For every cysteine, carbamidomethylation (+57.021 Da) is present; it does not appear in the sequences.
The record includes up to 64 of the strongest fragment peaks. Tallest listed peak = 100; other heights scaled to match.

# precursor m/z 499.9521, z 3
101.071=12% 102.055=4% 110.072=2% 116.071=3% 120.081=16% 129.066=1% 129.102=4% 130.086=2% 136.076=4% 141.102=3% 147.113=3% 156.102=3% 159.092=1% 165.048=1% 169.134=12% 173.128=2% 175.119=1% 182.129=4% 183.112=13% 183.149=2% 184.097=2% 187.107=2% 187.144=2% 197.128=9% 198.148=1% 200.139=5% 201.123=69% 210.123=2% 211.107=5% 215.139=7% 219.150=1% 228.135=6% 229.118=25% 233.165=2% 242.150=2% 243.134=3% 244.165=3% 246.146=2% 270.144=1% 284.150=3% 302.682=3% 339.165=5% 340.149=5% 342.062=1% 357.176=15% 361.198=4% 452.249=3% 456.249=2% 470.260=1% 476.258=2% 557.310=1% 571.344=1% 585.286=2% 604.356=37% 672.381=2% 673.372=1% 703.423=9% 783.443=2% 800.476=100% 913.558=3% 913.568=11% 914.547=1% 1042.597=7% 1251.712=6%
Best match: DLQVEIPVFGRPK, probability 0.99
Elemental formula: C69H112N18O19
Monoisotopic mass: 1496.8351 Da
Cleavages seen: 9 of 12
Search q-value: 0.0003
Protein: Titin isoform X1 (ttn.1, A0AC58GHJ4)
Position in protein: 17590-17602
Matched peaks:
- y7, 800.476
- a2, 201.123
- y5, 604.356
- b2, 229.118
- F immonium, 120.081
- b3, 357.176
- int PV-CO, 169.134
- Q immonium, 101.071
- int PV, 197.128
- y6, 703.423
- y9, 1042.597
- int EI-CO, 215.139
- int QV, 228.135
- y11-H2O, 1251.712
- int QV-CO, 200.139
- b3-NH3, 340.149
- b3-H2O, 339.165
- b2-H2O, 211.107
- y1-H2O, 129.102
- E immonium, 102.055
- int FGR, 361.198
- y2, 244.165
- y5++, 302.682
- y1, 147.113
- int EI, 243.134
- y8, 913.558
- b5, 585.286
- y7-NH3, 783.443
- int LQ, 242.150
- y1-NH3, 130.086
- b4, 456.249
- int LQVE, 470.260
- y10++, 571.344

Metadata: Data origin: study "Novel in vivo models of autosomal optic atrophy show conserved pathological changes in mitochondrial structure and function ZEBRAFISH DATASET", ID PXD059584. The sample was taken from Danio rerio. Conditions of this sample: material: larval heads. Proteolytic enzyme: trypsin. The instrument in this experiment was Q Exactive. Note that fragments of known charge are reported as if singly charged.